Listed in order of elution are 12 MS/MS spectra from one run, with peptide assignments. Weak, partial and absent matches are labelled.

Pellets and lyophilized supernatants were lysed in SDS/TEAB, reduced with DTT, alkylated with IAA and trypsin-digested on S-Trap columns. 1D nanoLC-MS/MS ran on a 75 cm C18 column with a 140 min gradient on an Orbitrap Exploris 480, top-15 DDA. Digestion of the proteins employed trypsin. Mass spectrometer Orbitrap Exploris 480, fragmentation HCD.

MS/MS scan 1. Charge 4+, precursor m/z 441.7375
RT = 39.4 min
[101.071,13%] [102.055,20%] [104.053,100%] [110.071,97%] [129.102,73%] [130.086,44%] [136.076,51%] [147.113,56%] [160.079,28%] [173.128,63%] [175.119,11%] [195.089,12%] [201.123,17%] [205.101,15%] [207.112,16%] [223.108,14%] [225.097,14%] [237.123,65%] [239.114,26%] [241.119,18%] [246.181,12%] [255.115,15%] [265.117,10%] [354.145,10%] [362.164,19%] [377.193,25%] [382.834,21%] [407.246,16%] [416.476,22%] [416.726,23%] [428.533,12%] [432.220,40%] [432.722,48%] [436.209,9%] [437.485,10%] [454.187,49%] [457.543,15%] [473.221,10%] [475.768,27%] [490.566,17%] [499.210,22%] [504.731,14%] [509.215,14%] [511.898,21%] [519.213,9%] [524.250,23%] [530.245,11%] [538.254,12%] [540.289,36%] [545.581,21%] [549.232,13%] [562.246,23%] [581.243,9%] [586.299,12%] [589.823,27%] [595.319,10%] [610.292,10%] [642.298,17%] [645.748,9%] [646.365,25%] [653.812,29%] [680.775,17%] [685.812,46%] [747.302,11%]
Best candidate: THAYLVEHTNAPVRR 99%
Monoisotopic mass: 1762.9227 Da
Precursor neutral mass: 1762.921 Da
Order not fixed by the main ion series: A3-Y4, H8-R14
Annotated peaks: 102.055 [imm E]; 110.071 [imm H]; 136.076 [imm Y]; 175.119 [y1]; 239.114 [b2]; 416.476 [y14^4]; 416.726 [y14^4 iso1]; 437.485 [p-NH3^4]; 475.768 [y8^2]; 540.289 [y9^2]; 586.299 [b5]; 589.823 [y10^2]; 610.292 [b11-H2O^2]; 646.365 [y11^2]

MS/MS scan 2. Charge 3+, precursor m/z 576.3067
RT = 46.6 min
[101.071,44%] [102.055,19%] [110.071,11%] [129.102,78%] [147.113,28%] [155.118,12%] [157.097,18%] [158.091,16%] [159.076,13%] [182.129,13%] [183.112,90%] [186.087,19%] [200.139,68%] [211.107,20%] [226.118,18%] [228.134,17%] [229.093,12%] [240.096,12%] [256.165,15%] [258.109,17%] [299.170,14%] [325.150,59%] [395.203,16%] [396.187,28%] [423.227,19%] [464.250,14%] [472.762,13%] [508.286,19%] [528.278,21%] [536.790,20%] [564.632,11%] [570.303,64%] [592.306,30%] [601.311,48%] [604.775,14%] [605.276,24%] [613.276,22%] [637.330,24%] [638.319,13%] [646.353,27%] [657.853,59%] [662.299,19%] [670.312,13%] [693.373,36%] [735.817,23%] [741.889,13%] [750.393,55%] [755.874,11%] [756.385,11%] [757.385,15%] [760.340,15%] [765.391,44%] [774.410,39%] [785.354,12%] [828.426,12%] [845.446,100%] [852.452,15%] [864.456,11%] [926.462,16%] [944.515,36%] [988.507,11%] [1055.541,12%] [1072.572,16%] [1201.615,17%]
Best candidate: QVNALEQVAQEQNKK 99%
Monoisotopic mass: 1725.9010 Da
Precursor neutral mass: 1725.898 Da
Order not fixed by the main ion series: Q1-V2, E11-K14
Annotated peaks: 101.071 [a1]; 102.055 [imm E]; 129.102 [y1-H2O]; 147.113 [y1]; 158.091 [int NA-CO]; 186.087 [int NA]; 200.139 [a2]; 211.107 [b2-NH3]; 228.134 [b2]; 240.096 [int EQ-H2O]; 258.109 [int EQ]; 299.170 [int NAL]; 325.150 [b3-NH3]; 395.203 [b4-H2O]; 396.187 [b4-NH3]; 423.227 [y7^2]; 464.250 [y8-NH3^2]; 472.762 [y8^2]; 508.286 [b5-H2O]; 528.278 [y9-NH3^2]; 536.790 [y9^2]; 570.303 [p-H2O^3]; 592.306 [y10-H2O^2]; 601.311 [y10^2]; 637.330 [b6-H2O]; 638.319 [b6-NH3]; 646.353 [y5]; 657.853 [y11^2]; 693.373 [y12^2]; 750.393 [y13^2]; 757.385 [y6-NH3]; 765.391 [b7-H2O]; 774.410 [y6]; 828.426 [y7-NH3]; 845.446 [y7]; 864.456 [b8-H2O]; 944.515 [y8]; 1055.541 [y9-NH3]; 1072.572 [y9]; 1201.615 [y10]

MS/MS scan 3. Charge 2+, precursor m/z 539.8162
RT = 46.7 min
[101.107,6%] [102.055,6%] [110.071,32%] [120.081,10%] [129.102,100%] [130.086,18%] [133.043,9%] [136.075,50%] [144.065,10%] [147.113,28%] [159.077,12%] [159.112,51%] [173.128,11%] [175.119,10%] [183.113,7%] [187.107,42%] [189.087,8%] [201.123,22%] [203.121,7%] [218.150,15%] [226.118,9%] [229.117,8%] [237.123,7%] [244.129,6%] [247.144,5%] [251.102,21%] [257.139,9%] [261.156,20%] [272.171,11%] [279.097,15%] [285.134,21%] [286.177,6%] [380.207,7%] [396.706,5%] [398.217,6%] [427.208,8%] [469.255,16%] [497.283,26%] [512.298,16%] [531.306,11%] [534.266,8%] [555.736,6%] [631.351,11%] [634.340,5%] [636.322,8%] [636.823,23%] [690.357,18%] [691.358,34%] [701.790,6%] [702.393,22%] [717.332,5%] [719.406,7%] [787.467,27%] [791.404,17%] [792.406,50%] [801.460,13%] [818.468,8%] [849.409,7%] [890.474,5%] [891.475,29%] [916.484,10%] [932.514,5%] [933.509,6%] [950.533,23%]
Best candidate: KYSLNLVNK 99%
Monoisotopic mass: 1077.6182 Da
Precursor neutral mass: 1077.618 Da
Order not fixed by the main ion series: S3-L6
Annotated peaks: 101.107 [a1]; 129.102 [y1-H2O]; 130.086 [y1-NH3]; 136.075 [imm Y]; 147.113 [y1]; 244.129 [y2-NH3]; 261.156 [y2]; 531.306 [p-NH3^2]; 719.406 [b6]; 787.467 [y7]; 801.460 [b7-NH3]; 818.468 [b7]; 932.514 [b8]; 933.509 [y8-NH3]; 950.533 [y8]

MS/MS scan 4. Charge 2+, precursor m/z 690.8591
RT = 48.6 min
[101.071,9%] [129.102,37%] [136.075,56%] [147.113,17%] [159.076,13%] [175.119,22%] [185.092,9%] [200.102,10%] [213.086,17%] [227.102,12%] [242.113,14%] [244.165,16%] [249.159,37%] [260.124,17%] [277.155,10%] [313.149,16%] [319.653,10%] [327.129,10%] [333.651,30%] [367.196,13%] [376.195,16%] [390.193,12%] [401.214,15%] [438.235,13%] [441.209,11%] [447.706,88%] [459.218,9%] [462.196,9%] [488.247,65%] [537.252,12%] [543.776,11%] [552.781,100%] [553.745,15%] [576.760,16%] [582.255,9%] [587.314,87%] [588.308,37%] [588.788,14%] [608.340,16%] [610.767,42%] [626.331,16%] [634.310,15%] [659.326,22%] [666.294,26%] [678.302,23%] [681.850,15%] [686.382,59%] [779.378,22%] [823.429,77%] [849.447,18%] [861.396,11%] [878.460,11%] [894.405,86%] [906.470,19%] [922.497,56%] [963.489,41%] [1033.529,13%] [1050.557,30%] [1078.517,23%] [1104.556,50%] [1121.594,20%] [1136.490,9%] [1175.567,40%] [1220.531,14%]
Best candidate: TGTAQVSQGLAGYK 99%
Monoisotopic mass: 1379.7045 Da
Precursor neutral mass: 1379.704 Da
Order not fixed by the main ion series: T1-G2, S7-Q8, G9-L10, G12-Y13
Annotated peaks: 101.071 [imm Q]; 129.102 [y1-H2O]; 136.075 [imm Y]; 147.113 [y1]; 159.076 [b2]; 242.113 [b3-H2O]; 260.124 [b3]; 313.149 [b4-H2O]; 367.196 [y3]; 438.235 [y4]; 441.209 [b5-H2O]; 459.218 [b5]; 608.340 [y6]; 681.850 [p-H2O^2]; 823.429 [y8]; 922.497 [y9]; 1033.529 [y10-NH3]; 1050.557 [y10]; 1121.594 [y11]
Probably mixed in: GADRHEIDPDGGYVVSPER (3+), giving 175.119 [y1]; 401.214 [y3]; 488.247 [y4]; 537.252 [b5]; 587.314 [y5]; 666.294 [b6]; 686.382 [y6]; 779.378 [b7]; 849.447 [y7]; 894.405 [b8]; 906.470 [y8]; 963.489 [y9]; 1078.517 [y10]; 1175.567 [y11]; 1220.531 [b12]

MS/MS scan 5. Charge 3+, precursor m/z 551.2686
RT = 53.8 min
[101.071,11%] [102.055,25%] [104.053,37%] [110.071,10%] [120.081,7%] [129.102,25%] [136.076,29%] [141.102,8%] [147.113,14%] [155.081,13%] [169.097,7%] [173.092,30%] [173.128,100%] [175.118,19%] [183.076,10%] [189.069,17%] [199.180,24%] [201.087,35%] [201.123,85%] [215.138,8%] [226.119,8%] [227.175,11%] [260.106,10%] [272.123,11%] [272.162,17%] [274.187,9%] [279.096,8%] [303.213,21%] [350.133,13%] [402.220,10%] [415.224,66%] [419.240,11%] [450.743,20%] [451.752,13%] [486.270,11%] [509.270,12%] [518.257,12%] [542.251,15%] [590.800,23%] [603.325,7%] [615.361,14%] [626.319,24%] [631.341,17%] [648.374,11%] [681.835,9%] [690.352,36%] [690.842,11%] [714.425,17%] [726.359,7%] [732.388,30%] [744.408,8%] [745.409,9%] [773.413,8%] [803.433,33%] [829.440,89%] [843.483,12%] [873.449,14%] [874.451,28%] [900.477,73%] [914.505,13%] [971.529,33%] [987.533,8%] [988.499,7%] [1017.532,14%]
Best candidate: EAAEAYDVLSNADKR 99%
Monoisotopic mass: 1650.7849 Da
Protein match: Chaperone protein DnaJ (dnaJ, A0A412XUR8)
Organism: Bacteroides intestinalis
Precursor neutral mass: 1650.784 Da
Order not fixed by the main ion series: E1-A2, N11-D13
Annotated peaks: 102.055 [a1]; 136.076 [imm Y]; 173.092 [a2]; 175.118 [y1]; 183.076 [b2-H2O]; 201.087 [b2]; 272.123 [b3]; 303.213 [y2]; 350.133 [int AYD]; 402.220 [y7^2]; 451.752 [y8^2]; 509.270 [y9^2]; 590.800 [y10^2]; 603.325 [y5]; 626.319 [y11^2]; 681.835 [y12-H2O^2]; 690.352 [y6]; 690.842 [y12^2]; 726.359 [y13^2]; 803.433 [y7]; 1017.532 [y9]
Probably mixed in: TVAPTLDEVR (2+), giving 201.123 [b2]; 272.162 [b3]; 274.187 [y2]; 518.257 [y4]; 631.341 [y5]; 732.388 [y6]; 829.440 [y7]; 900.477 [y8]

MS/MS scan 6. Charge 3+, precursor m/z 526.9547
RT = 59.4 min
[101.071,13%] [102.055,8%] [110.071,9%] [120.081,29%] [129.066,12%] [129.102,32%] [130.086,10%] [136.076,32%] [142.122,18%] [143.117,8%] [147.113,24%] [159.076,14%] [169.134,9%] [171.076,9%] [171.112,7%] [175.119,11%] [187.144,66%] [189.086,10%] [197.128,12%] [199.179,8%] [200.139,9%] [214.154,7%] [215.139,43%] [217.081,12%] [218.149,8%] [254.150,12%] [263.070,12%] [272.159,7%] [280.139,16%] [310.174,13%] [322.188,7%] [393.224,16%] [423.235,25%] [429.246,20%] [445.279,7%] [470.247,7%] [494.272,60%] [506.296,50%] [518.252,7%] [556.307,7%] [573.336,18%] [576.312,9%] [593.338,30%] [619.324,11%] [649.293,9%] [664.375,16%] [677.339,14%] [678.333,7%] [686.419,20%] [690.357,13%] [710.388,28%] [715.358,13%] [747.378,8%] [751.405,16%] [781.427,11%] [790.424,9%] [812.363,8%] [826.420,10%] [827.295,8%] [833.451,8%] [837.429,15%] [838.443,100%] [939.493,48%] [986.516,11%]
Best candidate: AGVTKEELSAVAFTR 99%
Monoisotopic mass: 1577.8413 Da
Precursor neutral mass: 1577.842 Da
Order not fixed by the main ion series: A1-G2, V3-E7, F13-T14
Annotated peaks: 101.071 [a2]; 102.055 [imm E]; 120.081 [imm F]; 129.066 [b2]; 175.119 [y1]; 200.139 [a3]; 254.150 [int LSA-H2O]; 272.159 [int LSA]; 423.235 [y3]; 494.272 [y4]; 576.312 [y5-NH3]; 593.338 [y5]; 664.375 [y6]; 715.358 [b7]; 751.405 [y7]; 986.516 [b10]
Probably mixed in: AAHLPEQM(ox)IQNIAK (3+), giving 147.113 [y1]; 218.149 [y2]; 280.139 [b3]; 393.224 [b4]; 445.279 [y4]; 573.336 [y5]; 619.324 [b6]; 686.419 [y6]; 747.378 [b7]; 833.451 [y7]

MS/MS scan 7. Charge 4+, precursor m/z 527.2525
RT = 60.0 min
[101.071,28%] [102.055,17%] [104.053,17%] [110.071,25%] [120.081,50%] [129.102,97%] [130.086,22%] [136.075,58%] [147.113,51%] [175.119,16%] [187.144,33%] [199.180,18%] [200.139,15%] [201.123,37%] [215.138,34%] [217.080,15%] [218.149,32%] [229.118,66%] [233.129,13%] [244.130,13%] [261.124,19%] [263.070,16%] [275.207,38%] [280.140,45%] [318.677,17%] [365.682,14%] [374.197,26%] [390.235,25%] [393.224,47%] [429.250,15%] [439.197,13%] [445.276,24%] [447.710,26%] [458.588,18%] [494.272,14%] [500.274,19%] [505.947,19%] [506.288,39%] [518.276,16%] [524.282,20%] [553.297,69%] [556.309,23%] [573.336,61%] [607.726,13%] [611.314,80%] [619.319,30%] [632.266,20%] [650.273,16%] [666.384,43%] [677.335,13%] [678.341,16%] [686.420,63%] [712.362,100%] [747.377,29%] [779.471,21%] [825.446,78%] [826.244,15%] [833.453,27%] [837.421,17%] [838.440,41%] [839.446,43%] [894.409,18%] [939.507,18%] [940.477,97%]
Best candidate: MEC(cam)EM(ox)EKPYILIYDKK 50% or M(ox)EC(cam)EMEKPYILIYDKK 45%
Precursor neutral mass: 2104.981 Da
Annotated peaks (first sequence): 102.055 [imm E]; 104.053 [imm M]; 129.102 [y1-H2O]; 130.086 [y1-NH3]; 136.075 [imm Y]; 147.113 [y1]; 275.207 [y2]; 390.235 [y3]; 553.297 [y4]; 607.726 [b9^2]; 666.384 [y5]; 779.471 [y6]; 826.244 [b6]
Probably mixed in: AAHLPEQM(ox)IQNIAK (3+), giving 218.149 [y2]; 280.140 [b3]; 393.224 [b4]; 445.276 [y4]; 573.336 [y5]; 619.319 [b6]; 686.420 [y6]; 747.377 [b7]; 833.453 [y7]; 894.409 [b8]

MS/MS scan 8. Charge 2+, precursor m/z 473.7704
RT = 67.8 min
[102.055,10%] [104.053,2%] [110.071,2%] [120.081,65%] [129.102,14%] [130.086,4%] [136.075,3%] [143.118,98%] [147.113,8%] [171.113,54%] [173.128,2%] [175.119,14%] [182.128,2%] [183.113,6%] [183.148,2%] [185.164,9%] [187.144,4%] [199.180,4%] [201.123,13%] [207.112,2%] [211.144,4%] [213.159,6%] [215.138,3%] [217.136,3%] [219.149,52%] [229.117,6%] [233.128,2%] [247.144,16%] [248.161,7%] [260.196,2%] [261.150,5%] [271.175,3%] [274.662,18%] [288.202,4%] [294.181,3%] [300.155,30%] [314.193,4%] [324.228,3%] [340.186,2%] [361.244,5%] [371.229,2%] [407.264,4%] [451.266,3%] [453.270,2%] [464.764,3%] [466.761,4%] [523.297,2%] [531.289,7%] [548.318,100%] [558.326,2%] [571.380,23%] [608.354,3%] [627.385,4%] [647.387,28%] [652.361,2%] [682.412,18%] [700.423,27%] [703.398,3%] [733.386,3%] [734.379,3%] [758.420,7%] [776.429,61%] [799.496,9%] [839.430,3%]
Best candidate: GIEVPYIR 90% or GLEVPYIR 10%
Monoisotopic mass: 945.5284 Da
Precursor neutral mass: 945.526 Da
Order not fixed by the main ion series: G1-I2
Annotated peaks (first sequence): 102.055 [imm E]; 136.075 [imm Y]; 143.118 [a2]; 171.113 [b2]; 175.119 [y1]; 201.123 [int EV-CO]; 229.117 [int EV]; 271.175 [y2-NH3]; 274.662 [y4^2]; 288.202 [y2]; 300.155 [b3]; 451.266 [y3]; 464.764 [p-H2O^2]; 531.289 [y4-NH3]; 548.318 [y4]; 647.387 [y5]; 758.420 [y6-H2O]; 776.429 [y6]
Probably mixed in: FVEPLITK (2+), giving 147.113 [y1]; 247.144 [b2]; 248.161 [y2]; 361.244 [y3]; 571.380 [y5]; 700.423 [y6]; 799.496 [y7]

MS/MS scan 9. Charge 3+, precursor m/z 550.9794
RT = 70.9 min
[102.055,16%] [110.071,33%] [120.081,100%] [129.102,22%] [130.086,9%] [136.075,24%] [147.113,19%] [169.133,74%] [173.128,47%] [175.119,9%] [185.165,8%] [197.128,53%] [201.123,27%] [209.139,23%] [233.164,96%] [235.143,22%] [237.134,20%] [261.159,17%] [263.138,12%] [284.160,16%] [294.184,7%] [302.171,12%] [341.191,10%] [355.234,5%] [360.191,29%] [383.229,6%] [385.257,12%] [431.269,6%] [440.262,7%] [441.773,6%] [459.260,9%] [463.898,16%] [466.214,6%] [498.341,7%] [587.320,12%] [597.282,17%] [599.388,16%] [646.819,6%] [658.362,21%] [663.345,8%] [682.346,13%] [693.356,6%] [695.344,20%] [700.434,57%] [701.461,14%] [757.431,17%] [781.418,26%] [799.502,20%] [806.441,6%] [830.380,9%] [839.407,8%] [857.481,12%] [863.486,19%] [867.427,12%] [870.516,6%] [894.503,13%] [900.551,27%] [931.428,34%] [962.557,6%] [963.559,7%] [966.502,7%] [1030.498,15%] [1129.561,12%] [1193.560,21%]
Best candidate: RPELDAVIVANNIAR 90%
Monoisotopic mass: 1649.9213 Da
Precursor neutral mass: 1649.916 Da
Order not fixed by the main ion series: R1-A6, N11-A14
Annotated peaks: 102.055 [imm E]; 175.119 [y1]; 237.134 [b2-NH3]; 587.320 [y5]; 658.362 [y6]; 682.346 [b6]; 757.431 [y7]; 781.418 [b7]; 870.516 [y8]; 894.503 [b8]
Probably mixed in: FIPVYVTENM(ox)VGHK (3+), giving 147.113 [y1]; 261.159 [b2]; 341.191 [y3]; 440.262 [y4]; 830.380 [y7]; 931.428 [y8]; 1030.498 [y9]; 1193.560 [y10]

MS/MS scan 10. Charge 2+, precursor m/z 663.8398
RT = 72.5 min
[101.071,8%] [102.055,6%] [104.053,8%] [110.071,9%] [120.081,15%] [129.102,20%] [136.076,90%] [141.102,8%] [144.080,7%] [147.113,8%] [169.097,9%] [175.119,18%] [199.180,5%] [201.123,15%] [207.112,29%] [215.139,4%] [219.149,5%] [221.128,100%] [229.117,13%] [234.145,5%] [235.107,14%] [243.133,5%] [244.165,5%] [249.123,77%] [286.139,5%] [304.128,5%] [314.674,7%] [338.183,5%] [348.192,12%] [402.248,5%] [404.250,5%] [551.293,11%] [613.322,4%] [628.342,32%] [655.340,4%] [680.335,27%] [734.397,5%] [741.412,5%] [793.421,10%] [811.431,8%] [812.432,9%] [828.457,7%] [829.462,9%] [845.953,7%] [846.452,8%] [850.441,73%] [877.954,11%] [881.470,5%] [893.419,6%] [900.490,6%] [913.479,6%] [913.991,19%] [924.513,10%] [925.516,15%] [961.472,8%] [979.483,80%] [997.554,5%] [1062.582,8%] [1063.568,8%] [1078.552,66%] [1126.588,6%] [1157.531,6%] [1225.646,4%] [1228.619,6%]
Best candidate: TFVEGIENVYR 99%
Monoisotopic mass: 1325.6616 Da
Precursor neutral mass: 1325.665 Da
Order not fixed by the main ion series: T1-F2, N8-V9
Annotated peaks: 102.055 [imm E]; 120.081 [imm F]; 136.076 [imm Y]; 175.119 [y1]; 201.123 [int VE-CO]; 215.139 [int IE-CO]; 221.128 [a2]; 229.117 [int VE]; 243.133 [int IE]; 249.123 [b2]; 286.139 [int VEG]; 338.183 [y2]; 348.192 [b3]; 551.293 [y4]; 680.335 [y5]; 793.421 [y6]; 850.441 [y7]; 961.472 [y8-H2O]; 979.483 [y8]; 1078.552 [y9]
Probably mixed in: KLSPENAAIYASLPEGVAR (3+), giving 402.248 [y4]; 628.342 [y6]; 811.431 [b8]; 828.457 [y8]; 924.513 [b9]

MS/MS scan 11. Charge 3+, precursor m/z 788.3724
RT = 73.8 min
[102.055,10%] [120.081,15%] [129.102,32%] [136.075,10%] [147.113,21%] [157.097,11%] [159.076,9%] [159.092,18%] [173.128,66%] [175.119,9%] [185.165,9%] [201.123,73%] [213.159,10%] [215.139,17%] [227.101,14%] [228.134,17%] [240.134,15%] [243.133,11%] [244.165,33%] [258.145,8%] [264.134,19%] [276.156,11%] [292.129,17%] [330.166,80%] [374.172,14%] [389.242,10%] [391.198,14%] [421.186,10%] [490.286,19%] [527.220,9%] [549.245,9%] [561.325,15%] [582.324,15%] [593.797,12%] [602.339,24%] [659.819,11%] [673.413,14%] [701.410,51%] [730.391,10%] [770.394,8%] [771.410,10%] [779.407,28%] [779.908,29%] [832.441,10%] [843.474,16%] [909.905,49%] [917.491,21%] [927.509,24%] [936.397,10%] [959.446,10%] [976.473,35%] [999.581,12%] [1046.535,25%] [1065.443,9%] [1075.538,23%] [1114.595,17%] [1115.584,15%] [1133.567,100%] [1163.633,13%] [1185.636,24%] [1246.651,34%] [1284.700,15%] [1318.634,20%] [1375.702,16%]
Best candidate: RGVAAFVPEWNAENC(cam)IQC(cam)NK 90%
Monoisotopic mass: 2362.0947 Da
Precursor neutral mass: 2362.095 Da
Order not fixed by the main ion series: R1-F6, P8-E9, W10-A12, N14-I16, C18-N19
Annotated peaks: 102.055 [imm E]; 120.081 [imm F]; 129.102 [y1-H2O]; 147.113 [y1]; 159.092 [imm W]; 421.186 [y3]; 549.245 [y4]; 602.339 [b6]; 673.413 [a7]; 701.410 [b7]; 927.509 [b9]; 936.397 [y7]; 1065.443 [y8]
Probably mixed in: SLEISEENLATIEK (2+), giving 201.123 [b2]; 276.156 [y2]; 330.166 [b3]; 389.242 [y3]; 490.286 [y4]; 561.325 [y5]; 917.491 [y8]; 1046.535 [y9]; 1133.567 [y10]; 1246.651 [y11]; 1375.702 [y12]

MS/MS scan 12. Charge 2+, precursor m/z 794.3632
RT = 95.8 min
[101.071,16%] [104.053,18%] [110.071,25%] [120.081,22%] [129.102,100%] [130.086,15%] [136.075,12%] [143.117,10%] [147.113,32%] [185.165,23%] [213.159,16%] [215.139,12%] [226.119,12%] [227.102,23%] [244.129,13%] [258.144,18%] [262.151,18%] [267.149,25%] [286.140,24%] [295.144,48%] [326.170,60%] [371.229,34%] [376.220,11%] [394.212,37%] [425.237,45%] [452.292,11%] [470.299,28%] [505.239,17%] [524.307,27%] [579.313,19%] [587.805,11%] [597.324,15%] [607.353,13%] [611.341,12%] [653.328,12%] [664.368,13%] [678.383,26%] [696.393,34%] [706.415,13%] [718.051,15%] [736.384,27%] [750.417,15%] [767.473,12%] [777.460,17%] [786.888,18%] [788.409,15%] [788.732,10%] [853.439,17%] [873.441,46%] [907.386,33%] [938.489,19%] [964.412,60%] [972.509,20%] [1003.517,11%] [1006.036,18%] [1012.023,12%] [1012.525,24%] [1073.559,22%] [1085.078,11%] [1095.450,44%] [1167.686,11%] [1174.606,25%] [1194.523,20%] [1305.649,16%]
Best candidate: FFVVMGPGFGGDDSR 90%
Monoisotopic mass: 1586.7188 Da
Precursor neutral mass: 1586.712 Da
Order not fixed by the main ion series: P7-D13, S14-R15
Annotated peaks: 104.053 [imm M]; 120.081 [imm F]; 262.151 [y2]; 267.149 [a2]; 295.144 [b2]; 394.212 [b3]; 907.386 [y9]; 964.412 [y10]; 1095.450 [y11]; 1194.523 [y12]